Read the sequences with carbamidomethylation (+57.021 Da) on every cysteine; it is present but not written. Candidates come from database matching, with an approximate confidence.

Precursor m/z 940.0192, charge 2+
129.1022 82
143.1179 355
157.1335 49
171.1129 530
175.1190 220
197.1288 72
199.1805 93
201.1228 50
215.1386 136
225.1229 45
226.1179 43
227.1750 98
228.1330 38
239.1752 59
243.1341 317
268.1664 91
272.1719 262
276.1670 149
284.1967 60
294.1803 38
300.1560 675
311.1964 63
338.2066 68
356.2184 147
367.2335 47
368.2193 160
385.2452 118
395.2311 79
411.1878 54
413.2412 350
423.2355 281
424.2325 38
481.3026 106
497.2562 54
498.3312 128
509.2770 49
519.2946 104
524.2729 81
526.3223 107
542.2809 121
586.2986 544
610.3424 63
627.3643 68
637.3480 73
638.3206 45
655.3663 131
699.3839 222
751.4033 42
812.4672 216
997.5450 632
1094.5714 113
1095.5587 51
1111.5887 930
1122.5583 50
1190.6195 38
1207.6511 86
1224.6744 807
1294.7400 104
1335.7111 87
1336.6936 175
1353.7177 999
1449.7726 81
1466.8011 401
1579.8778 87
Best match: no peptide assigned
Measured neutral mass: 1878.024 Da

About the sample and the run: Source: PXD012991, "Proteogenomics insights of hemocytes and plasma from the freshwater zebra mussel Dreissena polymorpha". The sample was obtained from Dreissena polymorpha. The digesting enzyme was trypsin. Tandem mass spectra were obtained on Q Exactive.